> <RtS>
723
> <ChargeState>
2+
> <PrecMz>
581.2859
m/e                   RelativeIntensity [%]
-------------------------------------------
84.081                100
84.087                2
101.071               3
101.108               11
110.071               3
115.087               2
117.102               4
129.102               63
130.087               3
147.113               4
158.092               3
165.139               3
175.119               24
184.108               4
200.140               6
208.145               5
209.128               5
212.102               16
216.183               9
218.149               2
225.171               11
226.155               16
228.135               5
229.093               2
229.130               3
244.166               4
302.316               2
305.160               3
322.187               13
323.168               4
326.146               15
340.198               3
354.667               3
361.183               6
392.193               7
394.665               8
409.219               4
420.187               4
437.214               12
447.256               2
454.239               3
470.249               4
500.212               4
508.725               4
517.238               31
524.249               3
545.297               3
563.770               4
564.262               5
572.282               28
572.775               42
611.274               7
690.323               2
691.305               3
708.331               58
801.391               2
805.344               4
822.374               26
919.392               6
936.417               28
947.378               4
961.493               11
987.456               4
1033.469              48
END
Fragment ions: {"175.12": "y1", "361.18": "y3", "524.25": "y4", "611.27": "y5", "708.33": "y6", "354.67": "y6 2+", "822.37": "y7", "936.42": "y8", "1033.47": "y9", "517.24": "y9 2+", "226.16": "b2", "340.20": "b3", "454.24": "b4", "801.39": "b7", "987.46": "b9", "158.09": "y1-NH3", "690.32": "y6-H2O", "691.31": "y6-NH3", "805.34": "y7-NH3", "919.39": "y8-NH3", "508.73": "y9-NH3 2+", "208.15": "b2-H2O", "209.13": "b2-NH3", "322.19": "b3-H2O", "323.17": "b3-NH3", "437.21": "b4-NH3", "392.19": "b7-H2O 2+", "101.11": "a1", "572.28": "p-H2O 2+", "572.78": "p-NH3 2+", "184.11": "internal-PN-CO", "212.10": "internal-PN", "229.09": "internal-NN", "326.15": "internal-PNN", "84.08": "K-NH3 immonium"}
Best candidate: KPNNPSYGER (0.99)
Modified residues: none; Monoisotopic mass: 1160.5574 Da; Backbone bonds with an ion: 8 of 9; Organism: Giardia duodenalis; Precursor neutral mass: 1160.557 Da; Order not fixed by the main ion series: G8-E9

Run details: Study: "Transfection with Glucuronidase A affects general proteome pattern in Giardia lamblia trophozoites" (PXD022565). Species: Giardia duodenalis assemblage B. Experimental condition: strain: WBC6; material: trophozoites; genotype: wild type (untransfected); medium: modified TYI-S-33. The proteins underwent trypsin digestion. Instrument and fragmentation method: Q Exactive HF, HCD.